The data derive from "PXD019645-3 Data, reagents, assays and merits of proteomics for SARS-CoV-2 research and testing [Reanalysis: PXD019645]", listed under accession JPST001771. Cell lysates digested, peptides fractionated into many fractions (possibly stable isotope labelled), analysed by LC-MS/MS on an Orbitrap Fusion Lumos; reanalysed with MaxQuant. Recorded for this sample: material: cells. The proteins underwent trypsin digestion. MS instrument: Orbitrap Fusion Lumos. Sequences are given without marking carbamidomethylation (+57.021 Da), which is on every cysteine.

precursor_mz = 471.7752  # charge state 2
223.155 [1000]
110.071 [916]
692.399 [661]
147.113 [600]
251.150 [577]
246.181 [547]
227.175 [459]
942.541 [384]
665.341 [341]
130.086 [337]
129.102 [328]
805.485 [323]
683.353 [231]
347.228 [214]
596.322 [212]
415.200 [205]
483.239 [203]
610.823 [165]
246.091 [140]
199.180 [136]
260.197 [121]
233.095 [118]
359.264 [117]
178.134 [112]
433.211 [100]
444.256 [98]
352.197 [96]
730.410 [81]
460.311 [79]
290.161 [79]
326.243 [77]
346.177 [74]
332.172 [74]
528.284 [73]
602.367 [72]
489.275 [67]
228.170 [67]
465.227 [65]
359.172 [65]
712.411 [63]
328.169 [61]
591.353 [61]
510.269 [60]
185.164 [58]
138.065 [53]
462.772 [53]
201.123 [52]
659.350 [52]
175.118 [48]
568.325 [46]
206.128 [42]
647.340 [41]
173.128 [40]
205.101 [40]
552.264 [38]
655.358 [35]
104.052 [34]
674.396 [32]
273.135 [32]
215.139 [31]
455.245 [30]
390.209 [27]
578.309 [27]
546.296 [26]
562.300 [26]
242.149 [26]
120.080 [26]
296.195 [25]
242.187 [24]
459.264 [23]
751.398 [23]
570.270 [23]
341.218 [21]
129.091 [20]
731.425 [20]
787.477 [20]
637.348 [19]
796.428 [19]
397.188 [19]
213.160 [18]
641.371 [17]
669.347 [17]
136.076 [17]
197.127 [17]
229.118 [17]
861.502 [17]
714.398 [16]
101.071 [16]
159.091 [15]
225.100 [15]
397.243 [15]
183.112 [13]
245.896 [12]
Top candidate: HITMLSIK
How sure: almost certain
Other candidates: n/a
Calculated mass: 941.5368 Da
Intensity explained: 68%
Backbone bonds with an ion: 7 of 7
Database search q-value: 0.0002
Assignments: 147.113: y1; 260.197: y2; 347.228: y3; 460.311: y4; 591.353: y5; 692.399: y6; 805.485: y7; 251.150: b2; 352.197: b3; 483.239: b4; 596.322: b5; 683.353: b6; 129.102: y1-18; 130.086: y1-17; 242.187: y2-18; 674.396: y6-18; 787.477: y7-18; 465.227: b4-18; 578.309: b5-18; 665.341: b6-18; 223.155: a2; 455.245: a4; 568.325: a5; 655.358: a6; 462.772: parent-18^2+; 942.541: parent; 173.128: LS-28 internal; 183.112: LS-18 internal; 197.127: IT-18 internal; 201.123: LS internal; 205.101: TM-28 internal; 215.139: IT internal; 233.095: TM internal; 328.169: ITM-18 internal; 346.177: ITM internal; 433.211: TMLS internal; 459.264: ITML internal; 104.052: M immonium; 110.071: H immonium